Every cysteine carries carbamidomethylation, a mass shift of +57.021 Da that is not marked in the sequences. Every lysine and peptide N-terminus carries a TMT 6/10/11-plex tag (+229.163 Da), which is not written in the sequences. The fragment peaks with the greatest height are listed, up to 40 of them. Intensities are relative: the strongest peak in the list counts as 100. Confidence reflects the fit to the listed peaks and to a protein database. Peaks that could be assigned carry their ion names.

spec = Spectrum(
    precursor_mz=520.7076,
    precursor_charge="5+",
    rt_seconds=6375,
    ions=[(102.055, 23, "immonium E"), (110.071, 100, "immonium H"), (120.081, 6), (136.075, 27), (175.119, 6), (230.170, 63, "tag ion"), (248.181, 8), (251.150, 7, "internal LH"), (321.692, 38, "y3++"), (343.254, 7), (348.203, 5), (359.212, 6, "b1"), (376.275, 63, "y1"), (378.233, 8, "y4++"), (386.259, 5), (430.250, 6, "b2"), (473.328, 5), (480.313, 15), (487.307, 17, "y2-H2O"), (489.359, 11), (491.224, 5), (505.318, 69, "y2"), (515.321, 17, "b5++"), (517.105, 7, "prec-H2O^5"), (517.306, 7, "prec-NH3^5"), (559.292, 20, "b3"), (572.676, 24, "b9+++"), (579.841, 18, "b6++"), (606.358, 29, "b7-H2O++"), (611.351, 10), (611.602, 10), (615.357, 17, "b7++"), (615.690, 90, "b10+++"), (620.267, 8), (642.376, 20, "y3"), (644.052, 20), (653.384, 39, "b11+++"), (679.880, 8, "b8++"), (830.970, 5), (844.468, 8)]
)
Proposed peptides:
- EAELKEAEKELHEK, probability 99%
PTMs: only the fixed ones | Matched intensity: 81% | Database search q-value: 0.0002 | Measured neutral mass: 2598.502 Da | Order taken from the database: L4-K5

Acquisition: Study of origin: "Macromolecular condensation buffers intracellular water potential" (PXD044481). Sample organism: Mus musculus. Lysis in urea, Lys-C/trypsin digestion, TMT10plex labelling, pooled, basic pH reverse-phase fractionation into 18 fractions, nanoLC-MS/MS on Q Exactive Plus, data-dependent acquisition. Conditions of this sample: material: primary lung fibroblasts; tmt channels: control, hypoosmotic, hyperosmotic, low temperature, high temperature (duplicates) mixed in one run. Proteins were digested with trypsin. Fragment ions were generated by HCD.